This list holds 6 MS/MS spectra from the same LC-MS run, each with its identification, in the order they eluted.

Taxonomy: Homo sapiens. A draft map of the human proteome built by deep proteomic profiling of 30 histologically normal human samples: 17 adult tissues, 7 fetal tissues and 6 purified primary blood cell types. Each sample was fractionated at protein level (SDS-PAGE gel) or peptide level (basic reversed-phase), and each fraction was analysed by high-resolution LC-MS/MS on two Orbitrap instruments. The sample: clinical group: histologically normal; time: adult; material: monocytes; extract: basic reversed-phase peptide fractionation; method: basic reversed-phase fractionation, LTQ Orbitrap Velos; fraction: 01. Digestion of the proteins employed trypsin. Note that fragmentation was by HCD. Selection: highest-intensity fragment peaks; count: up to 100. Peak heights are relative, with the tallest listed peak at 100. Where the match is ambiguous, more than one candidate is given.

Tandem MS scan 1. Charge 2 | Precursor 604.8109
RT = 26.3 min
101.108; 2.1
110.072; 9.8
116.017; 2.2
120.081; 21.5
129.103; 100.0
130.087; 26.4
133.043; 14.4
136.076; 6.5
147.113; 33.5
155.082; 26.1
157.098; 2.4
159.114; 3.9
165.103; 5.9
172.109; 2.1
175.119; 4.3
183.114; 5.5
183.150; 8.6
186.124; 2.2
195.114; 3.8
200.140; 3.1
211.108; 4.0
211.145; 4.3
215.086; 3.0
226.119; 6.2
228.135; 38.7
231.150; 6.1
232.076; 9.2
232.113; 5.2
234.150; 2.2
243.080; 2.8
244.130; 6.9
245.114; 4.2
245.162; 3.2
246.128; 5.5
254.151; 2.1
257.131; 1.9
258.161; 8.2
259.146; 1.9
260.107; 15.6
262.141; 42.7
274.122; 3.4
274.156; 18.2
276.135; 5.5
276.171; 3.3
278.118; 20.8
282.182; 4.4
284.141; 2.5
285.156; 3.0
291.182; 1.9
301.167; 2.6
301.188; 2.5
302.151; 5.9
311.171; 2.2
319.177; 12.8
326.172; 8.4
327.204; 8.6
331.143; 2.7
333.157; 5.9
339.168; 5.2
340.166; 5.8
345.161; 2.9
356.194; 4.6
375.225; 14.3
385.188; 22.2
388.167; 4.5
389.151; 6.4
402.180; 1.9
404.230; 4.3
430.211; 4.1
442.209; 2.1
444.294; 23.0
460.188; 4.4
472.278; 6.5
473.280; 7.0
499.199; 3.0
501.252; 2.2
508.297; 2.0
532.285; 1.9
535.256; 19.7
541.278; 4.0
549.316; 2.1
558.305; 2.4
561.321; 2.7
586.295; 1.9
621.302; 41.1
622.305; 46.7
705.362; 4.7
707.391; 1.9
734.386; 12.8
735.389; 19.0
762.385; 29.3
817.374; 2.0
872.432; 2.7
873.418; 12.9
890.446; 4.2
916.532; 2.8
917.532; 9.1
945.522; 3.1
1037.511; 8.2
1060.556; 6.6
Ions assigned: y_1 +K at 147.113, y_2 +D at 262.141, y_3 +L at 375.225, y_4 +C[+57.0215] at 535.256, y_6 +VA at 705.362, y_7 +G at 762.385, y_8 +Q at 890.446, y_9 +F at 1037.511, b_1 +[+43.0058]-K at 172.109, b_2 +F at 319.177, y_1-18 at 129.103, y_1-17 at 130.087, y_2-18 at 244.130, y_2-17 at 245.114, y_8-18 at 872.432, y_8-17 at 873.418, b_2-18 at 301.167, b_2-17 at 302.151, b_3-17 at 430.211, b_5-17 at 586.295, b_7-17 at 817.374, a_2 at 291.182, internal-GVA at 228.135, internal-QGV at 285.156, internal-VAC[+57.0215] at 331.143, internal-FQG at 333.157, internal-AC[+57.0215]L at 345.161, internal-QGVA at 356.194, internal-GVAC[+57.0215] at 388.167, internal-C[+57.0215]LD at 389.151, internal-AC[+57.0215]LD at 460.188, immonium K at 101.108, immonium F at 120.081, immonium C(cam) at 133.043
Sequence: [+43.0058]-KFQGVAC[+57.0215]LDK
Confidence: almost certain
Bonds covered: 8 of 9 | Protein match: Myeloid cell nuclear differentiation antigen (MNDA, P41218) | Protein's organism: Homo sapiens | Order not shown by the fragments: V5-A6

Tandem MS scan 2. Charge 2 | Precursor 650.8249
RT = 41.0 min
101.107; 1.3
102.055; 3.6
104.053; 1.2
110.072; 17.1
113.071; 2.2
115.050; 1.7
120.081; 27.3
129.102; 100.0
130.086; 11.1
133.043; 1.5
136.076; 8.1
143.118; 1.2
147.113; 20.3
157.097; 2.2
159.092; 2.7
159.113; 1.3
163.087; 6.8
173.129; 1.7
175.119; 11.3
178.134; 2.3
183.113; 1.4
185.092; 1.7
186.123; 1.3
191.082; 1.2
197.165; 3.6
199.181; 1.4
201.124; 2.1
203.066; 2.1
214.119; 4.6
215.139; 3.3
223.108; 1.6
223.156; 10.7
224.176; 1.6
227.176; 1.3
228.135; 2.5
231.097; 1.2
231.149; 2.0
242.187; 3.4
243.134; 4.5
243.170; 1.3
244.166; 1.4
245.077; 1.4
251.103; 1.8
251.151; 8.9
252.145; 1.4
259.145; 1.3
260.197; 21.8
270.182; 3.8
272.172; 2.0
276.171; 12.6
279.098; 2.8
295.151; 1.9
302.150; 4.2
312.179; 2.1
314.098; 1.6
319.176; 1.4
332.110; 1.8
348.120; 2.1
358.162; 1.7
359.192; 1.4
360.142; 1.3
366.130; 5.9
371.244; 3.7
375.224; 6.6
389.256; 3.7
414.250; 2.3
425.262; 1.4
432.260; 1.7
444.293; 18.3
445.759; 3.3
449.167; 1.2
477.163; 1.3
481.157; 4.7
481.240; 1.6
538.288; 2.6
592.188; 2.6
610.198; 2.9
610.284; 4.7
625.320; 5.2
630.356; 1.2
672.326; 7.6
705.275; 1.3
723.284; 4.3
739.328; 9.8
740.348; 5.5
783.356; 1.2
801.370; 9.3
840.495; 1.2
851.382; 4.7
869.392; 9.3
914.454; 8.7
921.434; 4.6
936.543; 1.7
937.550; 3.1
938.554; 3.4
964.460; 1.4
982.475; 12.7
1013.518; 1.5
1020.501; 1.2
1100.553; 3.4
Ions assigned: y_1 +K at 147.113, y_2 +L at 260.197, y_3 +D at 375.224, y_4 +Y at 538.288, y_5 +S at 625.320, y_6 +D at 740.348, y_7 +E at 869.392, y_8 +L at 982.475, b_1 +[+43.0058]-F at 191.082, b_2 +K at 319.176, b_3 +L at 432.260, y_1-18 at 129.102, y_1-17 at 130.086, y_2-18 at 242.187, y_2-17 at 243.170, y_7-18 at 851.382, y_8-18 at 964.460, b_2-17 at 302.150, b_3-18 at 414.250, a_1 at 163.087, internal-EDS-18 at 314.098, internal-EDS at 332.110, internal-DSY-18 at 348.120, internal-LED at 358.162, internal-DSY at 366.130, internal-DSYD at 481.157, immonium K at 101.107, immonium E at 102.055, immonium F at 120.081, immonium Y at 136.076
Sequence: [+43.0058]-FKLEDSYDLK
Confidence: almost certain
Bonds covered: 9 of 9 | Protein match: Serpin B10 (SERPINB10, P48595) | Protein's organism: Homo sapiens | Order not shown by the fragments: none

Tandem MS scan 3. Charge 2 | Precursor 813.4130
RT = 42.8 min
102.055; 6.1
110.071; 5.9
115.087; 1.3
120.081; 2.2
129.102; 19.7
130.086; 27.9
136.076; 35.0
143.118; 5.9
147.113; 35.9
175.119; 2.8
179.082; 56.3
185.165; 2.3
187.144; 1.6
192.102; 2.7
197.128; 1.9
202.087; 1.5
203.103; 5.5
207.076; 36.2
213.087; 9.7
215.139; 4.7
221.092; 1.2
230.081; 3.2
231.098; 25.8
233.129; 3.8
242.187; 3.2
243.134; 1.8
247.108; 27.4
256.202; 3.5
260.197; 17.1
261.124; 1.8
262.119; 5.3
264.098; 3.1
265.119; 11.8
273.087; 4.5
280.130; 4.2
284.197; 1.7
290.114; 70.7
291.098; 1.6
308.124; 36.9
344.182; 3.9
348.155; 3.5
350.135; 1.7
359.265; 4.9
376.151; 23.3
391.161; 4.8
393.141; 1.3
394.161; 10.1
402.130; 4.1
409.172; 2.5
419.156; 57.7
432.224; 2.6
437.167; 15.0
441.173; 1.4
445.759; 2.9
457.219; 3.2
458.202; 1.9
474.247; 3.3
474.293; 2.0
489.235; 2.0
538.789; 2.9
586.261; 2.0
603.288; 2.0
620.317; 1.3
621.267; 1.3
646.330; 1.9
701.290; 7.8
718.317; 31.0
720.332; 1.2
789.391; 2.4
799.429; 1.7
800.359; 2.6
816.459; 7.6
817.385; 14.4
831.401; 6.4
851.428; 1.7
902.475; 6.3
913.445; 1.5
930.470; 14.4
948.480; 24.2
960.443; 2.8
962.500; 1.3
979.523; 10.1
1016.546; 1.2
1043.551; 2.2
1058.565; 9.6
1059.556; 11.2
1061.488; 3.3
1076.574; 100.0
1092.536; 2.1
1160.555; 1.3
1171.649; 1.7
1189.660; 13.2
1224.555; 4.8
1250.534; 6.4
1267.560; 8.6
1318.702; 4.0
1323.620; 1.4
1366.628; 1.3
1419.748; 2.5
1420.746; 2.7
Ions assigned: y_1 +K at 147.113, y_2 +L at 260.197, y_3 +V at 359.265, y_4 +D at 474.293, y_7 +GRE at 816.459, y_8 +Y at 979.523, y_9 +P at 1076.574, y_9^2+ at 538.789, y_10 +L at 1189.660, y_11 +E at 1318.702, y_12 +T at 1419.748, b_1 +[+43.0058]-Y at 207.076, b_2 +T at 308.124, b_3 +E at 437.167, b_10 at 1267.560, b_11 +V at 1366.628, y_1-18 at 129.102, y_1-17 at 130.086, y_2-18 at 242.187, y_7-17 at 799.429, y_8-17 at 962.500, y_9-18 at 1058.565, y_9-17 at 1059.556, y_10-18 at 1171.649, b_2-18 at 290.114, b_3-18 at 419.156, b_10-17 at 1250.534, a_1 at 179.082, a_2 at 280.130, a_3 at 409.172, internal-TE-28 at 203.103, internal-TE-18 at 213.087, internal-EL-28 at 215.139, internal-YG at 221.092, internal-TE at 231.098, internal-PY-28 at 233.129, internal-EL at 243.134, internal-PY at 261.124, internal-TEL at 344.182, internal-GRED at 458.202, internal-PYGR at 474.247, internal-PYGRE at 603.288, internal-PYGRED at 718.317, immonium E at 102.055, immonium Y at 136.076, y_12 iso1 at 1420.746
Sequence: [+43.0058]-YTELPYGREDVLK
Confidence: almost certain
Bonds covered: 10 of 12 | Protein match: Cathepsin S (CTSS, P25774) | Protein's organism: Homo sapiens | Order not shown by the fragments: G7-E9

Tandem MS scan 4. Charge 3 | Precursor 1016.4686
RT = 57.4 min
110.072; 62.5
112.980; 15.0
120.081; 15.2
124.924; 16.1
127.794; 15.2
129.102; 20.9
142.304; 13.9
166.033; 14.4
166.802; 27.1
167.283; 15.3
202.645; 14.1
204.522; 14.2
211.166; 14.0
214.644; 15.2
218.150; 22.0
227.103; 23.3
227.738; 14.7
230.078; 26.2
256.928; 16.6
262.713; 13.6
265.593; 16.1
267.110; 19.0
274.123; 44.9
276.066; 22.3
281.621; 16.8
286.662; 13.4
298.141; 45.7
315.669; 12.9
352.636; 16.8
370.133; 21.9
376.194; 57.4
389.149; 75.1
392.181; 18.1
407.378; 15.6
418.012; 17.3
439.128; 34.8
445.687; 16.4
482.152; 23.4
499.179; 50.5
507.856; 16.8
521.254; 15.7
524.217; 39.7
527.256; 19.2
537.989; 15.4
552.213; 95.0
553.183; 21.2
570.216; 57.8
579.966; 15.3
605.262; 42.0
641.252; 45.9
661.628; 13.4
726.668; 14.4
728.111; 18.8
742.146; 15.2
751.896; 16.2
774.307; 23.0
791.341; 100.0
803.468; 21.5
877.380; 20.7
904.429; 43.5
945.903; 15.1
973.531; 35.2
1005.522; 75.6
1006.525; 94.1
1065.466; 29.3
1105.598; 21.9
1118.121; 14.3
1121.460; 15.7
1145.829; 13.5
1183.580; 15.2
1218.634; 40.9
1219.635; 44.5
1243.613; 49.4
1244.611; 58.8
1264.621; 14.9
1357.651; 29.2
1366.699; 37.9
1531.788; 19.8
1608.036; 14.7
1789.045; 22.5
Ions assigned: y_3 +NSR at 376.194, y_5 +ND at 605.262, y_6 +W at 791.341, y_7 +I at 904.429, y_10 +PEL at 1243.613, y_11 +N at 1357.651, b_3 +[+43.0058]-DNP at 370.133, b_4 +E at 499.179, b_5 +A at 570.216, b_6 +A at 641.252, b_8 +VH at 877.380, b_4-17 at 482.152, b_5-17 at 553.183, internal-PEA at 298.141, immonium H at 110.072, immonium F at 120.081, y_10 iso1 at 1244.611
Sequence: [+43.0058]-DNPEAAVHIFEGTHENPELIWNDNSR
Confidence: highly likely
Bonds covered: 11 of 25 | Protein match: DnaJ homolog subfamily C member 13 (DNAJC13, O75165) | Protein's organism: Homo sapiens | Order not shown by the fragments: D1-P3, V7-H8, I9-E15, P17-L19, N22-D23, N24-R26

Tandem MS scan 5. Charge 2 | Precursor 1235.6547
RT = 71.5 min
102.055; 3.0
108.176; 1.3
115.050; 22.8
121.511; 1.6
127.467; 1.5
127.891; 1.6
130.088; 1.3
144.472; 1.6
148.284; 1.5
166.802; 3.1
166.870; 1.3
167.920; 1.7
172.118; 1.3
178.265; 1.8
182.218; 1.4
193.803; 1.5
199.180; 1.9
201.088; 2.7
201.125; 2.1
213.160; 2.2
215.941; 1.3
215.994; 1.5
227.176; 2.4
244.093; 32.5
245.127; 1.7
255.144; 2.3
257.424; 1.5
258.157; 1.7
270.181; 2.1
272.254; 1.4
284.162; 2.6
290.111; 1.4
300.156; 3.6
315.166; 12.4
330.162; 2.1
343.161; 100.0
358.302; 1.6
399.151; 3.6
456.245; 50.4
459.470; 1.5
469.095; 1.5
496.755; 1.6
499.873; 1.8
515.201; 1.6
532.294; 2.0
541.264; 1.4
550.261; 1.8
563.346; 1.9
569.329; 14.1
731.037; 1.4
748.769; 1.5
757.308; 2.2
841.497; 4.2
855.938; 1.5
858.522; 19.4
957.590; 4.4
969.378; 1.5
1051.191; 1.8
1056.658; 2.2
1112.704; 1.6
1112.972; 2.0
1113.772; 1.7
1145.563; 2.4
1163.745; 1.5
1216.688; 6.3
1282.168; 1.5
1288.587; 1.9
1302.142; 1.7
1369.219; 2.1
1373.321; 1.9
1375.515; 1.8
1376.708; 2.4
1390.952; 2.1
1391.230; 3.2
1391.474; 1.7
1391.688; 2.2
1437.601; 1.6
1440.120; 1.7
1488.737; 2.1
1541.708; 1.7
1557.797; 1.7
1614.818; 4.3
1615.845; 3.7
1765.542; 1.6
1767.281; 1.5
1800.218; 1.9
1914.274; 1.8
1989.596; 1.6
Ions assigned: y_7 at 858.522, y_8 +V at 957.590, y_9 +V at 1056.658, y_10 +C[+57.0215] at 1216.688, y_13 +PED at 1557.797, y_14 +G at 1614.818, b_1 +[+43.0058]-A at 115.050, b_2 +E at 244.093, b_3 +V at 343.161, b_4 +L at 456.245, b_5 +I at 569.329, y_1-17 at 130.088, y_7-17 at 841.497, a_3 at 315.166, internal-LI-28 at 199.180, internal-IS at 201.125, internal-VL at 213.160, internal-LI at 227.176, internal-PF at 245.127, internal-TR at 258.157, internal-GPED at 399.151, immonium E at 102.055
Sequence: [+43.0058]-AEVLISTVGPEDC[+57.0215]VVPFLTRPK
Confidence: almost certain
Bonds covered: 11 of 21 | Protein match: Methionine--tRNA ligase, cytoplasmic (MARS1, P56192) | Protein's organism: Homo sapiens | Order not shown by the fragments: S6-V8, P10-D12, P16-K22

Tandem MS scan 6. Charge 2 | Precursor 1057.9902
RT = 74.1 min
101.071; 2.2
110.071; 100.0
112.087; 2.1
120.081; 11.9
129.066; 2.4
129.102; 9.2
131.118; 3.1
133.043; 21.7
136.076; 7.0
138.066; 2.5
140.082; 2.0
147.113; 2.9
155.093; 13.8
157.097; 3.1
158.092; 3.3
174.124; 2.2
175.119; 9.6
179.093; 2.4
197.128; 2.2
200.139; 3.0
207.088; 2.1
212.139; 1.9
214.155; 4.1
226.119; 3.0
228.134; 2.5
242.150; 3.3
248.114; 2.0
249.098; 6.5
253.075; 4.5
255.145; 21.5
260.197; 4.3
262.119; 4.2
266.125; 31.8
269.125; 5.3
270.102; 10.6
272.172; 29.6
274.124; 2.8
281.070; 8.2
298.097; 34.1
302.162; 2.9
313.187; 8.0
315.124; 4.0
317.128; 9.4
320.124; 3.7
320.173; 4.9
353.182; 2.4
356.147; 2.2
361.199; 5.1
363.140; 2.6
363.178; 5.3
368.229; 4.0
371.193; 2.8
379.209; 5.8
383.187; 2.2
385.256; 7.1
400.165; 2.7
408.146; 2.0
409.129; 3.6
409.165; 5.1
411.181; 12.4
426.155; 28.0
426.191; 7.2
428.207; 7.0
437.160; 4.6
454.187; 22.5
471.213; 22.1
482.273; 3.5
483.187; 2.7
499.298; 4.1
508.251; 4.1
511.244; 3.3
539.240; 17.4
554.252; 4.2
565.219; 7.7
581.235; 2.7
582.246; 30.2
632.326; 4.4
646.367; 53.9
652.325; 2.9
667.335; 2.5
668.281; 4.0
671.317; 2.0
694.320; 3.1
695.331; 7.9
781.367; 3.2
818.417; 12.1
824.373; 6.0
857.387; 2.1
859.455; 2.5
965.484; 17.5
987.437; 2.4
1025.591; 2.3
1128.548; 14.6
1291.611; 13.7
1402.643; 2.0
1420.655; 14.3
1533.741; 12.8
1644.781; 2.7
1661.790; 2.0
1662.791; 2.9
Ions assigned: y_1 +R at 175.119, y_2 +P at 272.172, y_3 +L at 385.256, y_4 +N at 499.298, y_5 +F at 646.367, y_7 +GD at 818.417, y_8 +F at 965.484, y_9 +Y at 1128.548, y_10 +Y at 1291.611, y_11 +E at 1420.655, y_12 +I at 1533.741, y_13 +Q at 1661.790, b_1 +[+43.0058]-I at 157.097, b_2 +C[+57.0215] at 317.128, b_3 +H at 454.187, b_4 +Q at 582.246, b_5 +I at 695.331, b_6 +E at 824.373, b_7 +Y at 987.437, y_1-17 at 158.092, y_2-17 at 255.145, y_3-17 at 368.229, y_4-17 at 482.273, y_11-18 at 1402.643, y_13-17 at 1644.781, b_4-17 at 565.219, a_1 at 129.102, a_3 at 426.191, a_4 at 554.252, a_5 at 667.335, internal-NL-28 at 200.139, internal-QI-28 at 214.155, internal-NL at 228.134, internal-QI at 242.150, internal-FN at 262.119, internal-HQ at 266.125, internal-C[+57.0215]H-28 at 270.102, internal-C[+57.0215]H at 298.097, internal-FGD at 320.124, internal-QIE-18 at 353.182, internal-QIE at 371.193, internal-HQI at 379.209, internal-C[+57.0215]HQ at 426.155, internal-YFGD at 483.187, internal-HQIE at 508.251, internal-C[+57.0215]HQI at 539.240, immonium Q at 101.071, immonium H at 110.071, immonium R-17 at 112.087, immonium F at 120.081, immonium C(cam) at 133.043, immonium Y at 136.076, y_13 iso1 at 1662.791
Sequence: [+43.0058]-IC[+57.0215]HQIEYYFGDFNLPR
Confidence: almost certain
Bonds covered: 14 of 15 | Protein match: Lupus La protein (SSB, P05455) | Protein's organism: Homo sapiens | Order not shown by the fragments: G10-D11